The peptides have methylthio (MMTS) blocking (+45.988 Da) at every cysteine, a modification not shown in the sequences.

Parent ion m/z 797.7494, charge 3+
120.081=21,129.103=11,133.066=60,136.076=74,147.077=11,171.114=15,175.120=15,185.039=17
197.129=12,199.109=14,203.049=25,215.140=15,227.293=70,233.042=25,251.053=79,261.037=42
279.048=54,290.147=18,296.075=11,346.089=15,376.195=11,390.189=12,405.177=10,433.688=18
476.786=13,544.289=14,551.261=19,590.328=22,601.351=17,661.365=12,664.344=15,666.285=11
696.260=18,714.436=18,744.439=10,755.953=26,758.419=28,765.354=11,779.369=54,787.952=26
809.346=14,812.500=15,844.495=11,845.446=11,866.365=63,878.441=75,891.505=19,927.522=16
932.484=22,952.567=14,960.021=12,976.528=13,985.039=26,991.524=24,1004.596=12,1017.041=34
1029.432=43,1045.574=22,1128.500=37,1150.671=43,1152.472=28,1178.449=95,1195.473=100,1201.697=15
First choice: HEDAENIGYVIPTPVIVHFIQ
Certainty: 90%
Modified residues: none
Formula: C111H167N27O32
Precursor mass error: -0.3 ppm
Cleavages seen: 9 of 20
Measured neutral mass: 2390.226 Da
Specificity: one end was not made by the enzyme
Ion assignments: 136.076 immonium Y | 866.365 b8 | 1029.432 b9 | 1150.671 y10 | 1128.500 b10 | 120.081 immonium F | 696.260 b6 | 433.688 b8²⁺ | 952.567 y8 | 544.289 y4 | 809.346 b7 | 476.786 y8²⁺ | 147.077 y1 | 405.177 b7²⁺

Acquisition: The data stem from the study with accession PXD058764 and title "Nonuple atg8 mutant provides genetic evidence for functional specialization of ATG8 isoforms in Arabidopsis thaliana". The specimen is from Arabidopsis thaliana. Conditions of this sample: strain: Col-0; material: seedlings, 7-day-old; extract: streptavidin pull-down of biotinylated proteins, on-bead trypsin digest. Proteins were digested with trypsin. The measurements used Orbitrap Exploris 480 as the mass spectrometer and HCD for fragmentation.